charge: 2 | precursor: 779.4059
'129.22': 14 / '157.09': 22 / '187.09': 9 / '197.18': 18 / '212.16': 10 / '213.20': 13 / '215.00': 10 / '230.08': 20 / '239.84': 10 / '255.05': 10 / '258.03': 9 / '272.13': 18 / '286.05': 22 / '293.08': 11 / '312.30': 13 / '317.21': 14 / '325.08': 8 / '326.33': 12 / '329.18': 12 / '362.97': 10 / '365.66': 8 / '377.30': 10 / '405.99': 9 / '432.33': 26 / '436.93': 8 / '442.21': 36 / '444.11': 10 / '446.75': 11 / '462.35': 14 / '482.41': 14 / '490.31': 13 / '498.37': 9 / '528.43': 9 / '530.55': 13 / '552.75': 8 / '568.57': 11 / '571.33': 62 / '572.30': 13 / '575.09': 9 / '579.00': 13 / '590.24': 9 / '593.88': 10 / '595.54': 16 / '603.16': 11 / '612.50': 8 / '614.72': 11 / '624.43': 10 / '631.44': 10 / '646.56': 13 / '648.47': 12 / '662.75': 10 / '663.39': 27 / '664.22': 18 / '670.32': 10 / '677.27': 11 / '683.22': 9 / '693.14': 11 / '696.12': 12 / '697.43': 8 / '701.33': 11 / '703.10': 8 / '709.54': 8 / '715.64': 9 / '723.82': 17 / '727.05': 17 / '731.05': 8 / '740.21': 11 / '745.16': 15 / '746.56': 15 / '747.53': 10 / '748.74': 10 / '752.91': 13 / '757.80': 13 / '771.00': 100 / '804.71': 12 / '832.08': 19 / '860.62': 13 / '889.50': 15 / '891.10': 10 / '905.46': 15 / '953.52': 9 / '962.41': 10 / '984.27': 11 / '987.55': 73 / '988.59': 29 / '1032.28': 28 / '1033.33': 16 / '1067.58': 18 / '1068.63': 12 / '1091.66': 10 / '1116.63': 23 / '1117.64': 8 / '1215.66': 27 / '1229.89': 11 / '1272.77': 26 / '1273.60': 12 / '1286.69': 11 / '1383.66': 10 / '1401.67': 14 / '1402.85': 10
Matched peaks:
272.13 y2 +PR
329.18 y3 +G
442.21 y4 +I
571.33 y5 +E
1272.77 y11
1401.67 y12 +E
286.05 b2 +RE
987.55 b8
1116.63 b9 +E
1286.69 b11 +IG
1383.66 b12 +P
157.09 y1-H2O
129.22 a1
258.03 a2
572.30 y5 iso1
988.59 b8 iso1
1117.64 b9 iso1
1273.60 y11 iso1
1402.85 y12 iso1
Top candidate: REPNYLVDEIGPR (firm, 99%)
Monoisotopic mass: 1556.7947 Da
Matched intensity: 28%
Bond coverage: 7 of 12
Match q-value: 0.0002
Observed mass: 1556.797 Da
Stretches of unproven order: P3-D8

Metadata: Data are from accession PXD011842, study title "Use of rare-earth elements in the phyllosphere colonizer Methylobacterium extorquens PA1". The specimen is from Methylorubrum extorquens PA1. Experimental condition: strain: PA1; material: bacterial cells. Protease used: trypsin. Note that the data were acquired on Orbitrap Fusion with HCD fragmentation. MS2 resolution: low (0.5 m/z tolerance).